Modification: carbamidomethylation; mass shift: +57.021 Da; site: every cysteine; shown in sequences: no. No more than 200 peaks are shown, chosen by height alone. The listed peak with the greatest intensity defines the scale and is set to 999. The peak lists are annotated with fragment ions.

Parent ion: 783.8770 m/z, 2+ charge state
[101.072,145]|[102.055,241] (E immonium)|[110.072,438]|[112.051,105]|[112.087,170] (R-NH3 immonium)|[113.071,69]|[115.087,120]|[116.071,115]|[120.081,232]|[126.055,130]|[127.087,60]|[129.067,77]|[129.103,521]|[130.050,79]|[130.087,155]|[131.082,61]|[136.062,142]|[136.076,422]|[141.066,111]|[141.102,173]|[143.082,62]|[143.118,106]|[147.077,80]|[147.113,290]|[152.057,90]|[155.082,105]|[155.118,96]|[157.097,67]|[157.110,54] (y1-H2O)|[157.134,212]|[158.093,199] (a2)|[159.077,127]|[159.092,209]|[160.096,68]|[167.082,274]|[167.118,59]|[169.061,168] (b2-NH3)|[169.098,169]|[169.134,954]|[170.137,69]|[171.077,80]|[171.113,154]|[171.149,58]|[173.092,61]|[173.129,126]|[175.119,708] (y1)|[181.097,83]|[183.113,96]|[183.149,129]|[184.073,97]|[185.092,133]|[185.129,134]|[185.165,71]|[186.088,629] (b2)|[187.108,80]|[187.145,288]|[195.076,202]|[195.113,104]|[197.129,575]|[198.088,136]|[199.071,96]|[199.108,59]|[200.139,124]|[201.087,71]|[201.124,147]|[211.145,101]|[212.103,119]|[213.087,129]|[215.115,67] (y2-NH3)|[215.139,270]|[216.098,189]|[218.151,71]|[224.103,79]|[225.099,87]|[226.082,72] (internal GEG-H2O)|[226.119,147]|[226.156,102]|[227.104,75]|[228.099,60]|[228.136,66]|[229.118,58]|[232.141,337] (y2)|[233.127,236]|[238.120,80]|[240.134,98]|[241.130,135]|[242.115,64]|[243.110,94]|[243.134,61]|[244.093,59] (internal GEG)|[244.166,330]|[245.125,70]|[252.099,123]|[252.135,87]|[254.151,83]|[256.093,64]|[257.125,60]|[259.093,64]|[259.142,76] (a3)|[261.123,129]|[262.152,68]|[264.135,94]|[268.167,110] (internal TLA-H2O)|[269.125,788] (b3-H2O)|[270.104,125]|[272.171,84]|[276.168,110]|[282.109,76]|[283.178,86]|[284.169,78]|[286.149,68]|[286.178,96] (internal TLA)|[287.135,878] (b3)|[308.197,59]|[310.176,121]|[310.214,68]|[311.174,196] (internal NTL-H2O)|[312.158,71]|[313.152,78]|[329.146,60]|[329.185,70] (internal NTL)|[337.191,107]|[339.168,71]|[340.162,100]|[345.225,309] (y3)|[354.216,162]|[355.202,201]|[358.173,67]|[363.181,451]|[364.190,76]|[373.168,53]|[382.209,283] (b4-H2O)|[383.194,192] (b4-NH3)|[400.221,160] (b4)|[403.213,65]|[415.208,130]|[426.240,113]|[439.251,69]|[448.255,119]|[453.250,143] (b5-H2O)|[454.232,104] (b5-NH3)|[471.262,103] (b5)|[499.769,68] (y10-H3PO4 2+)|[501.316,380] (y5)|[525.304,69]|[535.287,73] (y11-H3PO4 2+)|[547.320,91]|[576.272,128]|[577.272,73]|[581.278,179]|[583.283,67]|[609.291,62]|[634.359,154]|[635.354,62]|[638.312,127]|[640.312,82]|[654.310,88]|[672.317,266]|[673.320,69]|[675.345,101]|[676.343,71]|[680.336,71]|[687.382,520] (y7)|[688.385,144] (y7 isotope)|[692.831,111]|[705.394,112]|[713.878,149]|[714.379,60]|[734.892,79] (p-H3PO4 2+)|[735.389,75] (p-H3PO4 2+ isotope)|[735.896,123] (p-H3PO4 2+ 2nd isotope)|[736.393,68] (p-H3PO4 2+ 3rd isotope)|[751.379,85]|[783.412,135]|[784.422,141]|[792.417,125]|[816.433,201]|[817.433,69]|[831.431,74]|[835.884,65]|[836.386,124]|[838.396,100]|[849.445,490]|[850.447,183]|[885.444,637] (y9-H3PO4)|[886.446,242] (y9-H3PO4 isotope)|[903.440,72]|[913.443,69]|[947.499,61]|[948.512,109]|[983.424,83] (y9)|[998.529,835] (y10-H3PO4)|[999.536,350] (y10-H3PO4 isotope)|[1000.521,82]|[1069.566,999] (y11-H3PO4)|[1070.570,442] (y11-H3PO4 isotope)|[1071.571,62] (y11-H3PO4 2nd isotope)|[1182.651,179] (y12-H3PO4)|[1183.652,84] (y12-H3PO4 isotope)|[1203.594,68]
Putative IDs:
1. ANTLAIS(ph)EGEGVLGR (prob. 0.99)
Modifications: phosphorylation on S7 | Chemical formula: C62H108N19O26P | Theoretical neutral mass: 1565.7451 Da | Precursor mass error: -3.6 ppm | Intensity explained: 37% | Precursor neutral mass: 1565.739 Da

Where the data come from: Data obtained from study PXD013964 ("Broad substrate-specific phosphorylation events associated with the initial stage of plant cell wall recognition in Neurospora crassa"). This sample is of Neurospora crassa origin. The instrument was Q Exactive.